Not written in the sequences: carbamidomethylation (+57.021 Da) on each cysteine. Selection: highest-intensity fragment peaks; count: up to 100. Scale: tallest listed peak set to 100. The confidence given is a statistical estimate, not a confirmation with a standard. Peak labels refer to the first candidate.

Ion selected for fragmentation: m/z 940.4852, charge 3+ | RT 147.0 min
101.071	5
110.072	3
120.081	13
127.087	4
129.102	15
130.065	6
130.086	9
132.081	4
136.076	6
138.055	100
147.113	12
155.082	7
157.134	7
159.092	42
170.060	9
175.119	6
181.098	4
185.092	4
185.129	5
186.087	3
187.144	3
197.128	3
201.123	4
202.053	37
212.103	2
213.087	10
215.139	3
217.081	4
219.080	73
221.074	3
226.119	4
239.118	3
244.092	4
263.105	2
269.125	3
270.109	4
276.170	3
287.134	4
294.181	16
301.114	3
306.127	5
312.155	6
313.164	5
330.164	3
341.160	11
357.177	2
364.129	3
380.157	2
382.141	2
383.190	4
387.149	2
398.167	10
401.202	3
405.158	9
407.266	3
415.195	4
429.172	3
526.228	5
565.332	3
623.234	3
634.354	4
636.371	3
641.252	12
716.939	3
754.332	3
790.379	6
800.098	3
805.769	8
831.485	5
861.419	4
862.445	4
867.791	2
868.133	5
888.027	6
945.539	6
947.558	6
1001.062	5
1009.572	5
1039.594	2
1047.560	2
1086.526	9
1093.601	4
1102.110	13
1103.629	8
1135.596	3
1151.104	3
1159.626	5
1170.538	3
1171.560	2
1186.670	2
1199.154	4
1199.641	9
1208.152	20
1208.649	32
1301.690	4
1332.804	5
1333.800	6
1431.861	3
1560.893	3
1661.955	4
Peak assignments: {"219.08": "b2", "159.09": "W immonium", "1208.65": "y22(2+) M+1", "1208.15": "y22(2+)", "294.18": "y2", "129.10": "y1-18", "120.08": "F immonium", "1102.11": "y20(2+)", "147.11": "y1", "641.25": "internal PDGQQD", "341.16": "b3-64", "398.17": "internal PDGQ", "130.09": "y1-17", "1199.64": "y22-17(2+)", "405.16": "b3", "805.77": "y22(3+)", "155.08": "b2-64", "312.16": "internal DIT-18", "947.56": "y9", "888.03": "y16(2+)", "945.54": "y17(2+)", "1333.80": "y12 M+1", "1009.57": "y18(2+)", "831.49": "y15(2+)", "1159.63": "y21(2+)", "1001.06": "y18-17(2+)", "526.23": "internal PDGQQ", "1332.80": "y12", "868.13": "y23(3+) M+1", "101.07": "Q immonium", "1661.96": "y15", "270.11": "internal PDG", "1199.15": "y22-18(2+)", "1093.60": "y20-17(2+)", "636.37": "y6", "407.27": "y3", "1431.86": "y13", "330.16": "internal DIT", "429.17": "internal DGQQ", "565.33": "y5", "301.11": "internal DGQ", "276.17": "y2-18", "1151.10": "y21-17(2+)", "1560.89": "y14", "357.18": "internal QDI", "387.15": "b3-18", "867.79": "y23(3+)"}
Likeliest peptide: AM(+15.99)WPDGQQDITEVTKRPLTAGTLFK, 0.99
Molecular formula: C125H199N33O39S; Precursor mass error: +0.5 ppm; Bonds covered: 17 of 24; Taxon: Homo sapiens; Precursor neutral mass: 2818.434 Da; Order not fixed by the main ion series: A1-M2, G6-Q7, T14-R16, P17-T19, G21-T22

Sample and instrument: Derived from Homo sapiens. Recorded for this sample: material: peripheral blood mononuclear cells; treatment: untreated control; extract: nuclear proteins; method: Q Exactive LC-MS/MS. The enzyme used for digestion was trypsin. For these spectra the fragmentation method was HCD.